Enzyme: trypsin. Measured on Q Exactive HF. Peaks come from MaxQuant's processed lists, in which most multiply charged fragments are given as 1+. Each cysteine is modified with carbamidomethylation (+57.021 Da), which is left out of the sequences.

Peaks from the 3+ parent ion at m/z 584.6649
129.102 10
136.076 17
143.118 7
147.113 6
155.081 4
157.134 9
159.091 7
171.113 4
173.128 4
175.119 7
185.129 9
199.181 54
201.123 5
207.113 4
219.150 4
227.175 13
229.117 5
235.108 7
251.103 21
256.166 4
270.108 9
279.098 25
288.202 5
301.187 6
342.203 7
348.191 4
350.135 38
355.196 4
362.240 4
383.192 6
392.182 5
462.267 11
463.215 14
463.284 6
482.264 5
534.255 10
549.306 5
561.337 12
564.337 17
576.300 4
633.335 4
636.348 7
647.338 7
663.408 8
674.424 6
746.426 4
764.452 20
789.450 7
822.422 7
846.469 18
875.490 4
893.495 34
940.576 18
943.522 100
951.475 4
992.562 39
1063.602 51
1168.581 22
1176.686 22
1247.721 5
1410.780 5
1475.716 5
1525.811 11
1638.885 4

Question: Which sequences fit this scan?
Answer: {"LLDYALAVETVTTSKK": "99%"}

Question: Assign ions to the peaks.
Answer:
y1-H2O	129.10
immonium Y	136.08
int AV-CO	143.12
y1	147.11
int AL-CO	157.13
int AV	171.11
int TV-CO	173.13
int AL	185.13
a2	199.18
int TV	201.12
int YA-CO	207.11
b2	227.18
int LD	229.12
int YA	235.11
int DY-CO	251.10
int ALA	256.17
int DY	279.10
b3	342.20
int YAL	348.19
int DYA	350.14
y3	362.24
int LDY	392.18
int LDYA	463.22
y4	463.28
y5	564.34
b5	576.30
y6	663.41
y7	764.45
y8-H2O	875.49
y8	893.50
y9	992.56
y10	1063.60
y11	1176.69
y12	1247.72
y13	1410.78
y14	1525.81
y15	1638.89

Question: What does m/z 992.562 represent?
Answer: The peak at m/z 992.562 is the ion y9, which here means the last 9 residues (VETVTTSKK), charge 1+.

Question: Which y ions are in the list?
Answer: y1, y3, y4, y5, y6, y7, y8, y9, y10, y11, y12, y13, y14 and y15.

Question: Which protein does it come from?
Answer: ATP citrate synthase (acl1, A0A8S8ZNB4), residues 563 to 578.